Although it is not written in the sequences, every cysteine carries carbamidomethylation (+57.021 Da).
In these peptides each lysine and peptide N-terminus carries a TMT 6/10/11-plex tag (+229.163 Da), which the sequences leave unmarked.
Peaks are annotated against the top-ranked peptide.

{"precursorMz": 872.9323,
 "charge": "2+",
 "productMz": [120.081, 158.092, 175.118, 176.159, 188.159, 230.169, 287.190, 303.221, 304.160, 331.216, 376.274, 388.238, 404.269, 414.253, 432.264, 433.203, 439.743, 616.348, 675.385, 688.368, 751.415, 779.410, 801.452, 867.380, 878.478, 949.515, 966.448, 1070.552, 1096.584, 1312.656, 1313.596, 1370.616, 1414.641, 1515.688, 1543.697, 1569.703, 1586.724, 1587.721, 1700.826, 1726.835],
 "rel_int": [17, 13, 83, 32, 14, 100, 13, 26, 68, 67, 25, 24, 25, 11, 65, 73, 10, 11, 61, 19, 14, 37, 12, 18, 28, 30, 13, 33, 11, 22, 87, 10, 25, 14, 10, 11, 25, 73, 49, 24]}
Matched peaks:
mz,ion
175.118,y1+ +R
304.160,y2+ +E
433.203,y3+ +E
867.380,y7+
966.448,y8+ +V
1313.596,y11+ +PSY
1414.641,y12+ +T
331.216,b1+ +T
432.264,b2+ +T
616.348,b4+ +PS
779.410,b5+ +Y
878.478,b6+ +V
949.515,b7+ +A
1096.584,b8+ +F
1312.656,b10+ +TD
158.092,y1-NH3+
414.253,b2-H2O+
303.221,a1+
404.269,a2+
751.415,a5+
120.081,imm(F)
230.169,cleaved tag
Putative peptide: TTPSYVAFTDEER
Assignment confidence: very strong, 99%
Alternatives: none in contention
Molecular formula: C74[13C]4H118N17[15N]O27 | Calculated monoisotopic mass: 1743.8518 Da | Bond coverage: 10 of 12 | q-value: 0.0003 | Protein's organism: Nematostella vectensis | Neutral mass: 1743.850 Da

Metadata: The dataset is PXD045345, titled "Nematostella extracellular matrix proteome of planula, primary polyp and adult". Species of origin: Nematostella vectensis. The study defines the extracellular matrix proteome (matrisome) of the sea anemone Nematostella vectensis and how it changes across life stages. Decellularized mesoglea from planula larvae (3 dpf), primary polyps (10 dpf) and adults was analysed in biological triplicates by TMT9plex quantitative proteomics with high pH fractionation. Conditions of this sample: material: decellularized mesoglea (extracellular matrix). Proteins were cut into peptides with trypsin. The measurements were made on Q Exactive.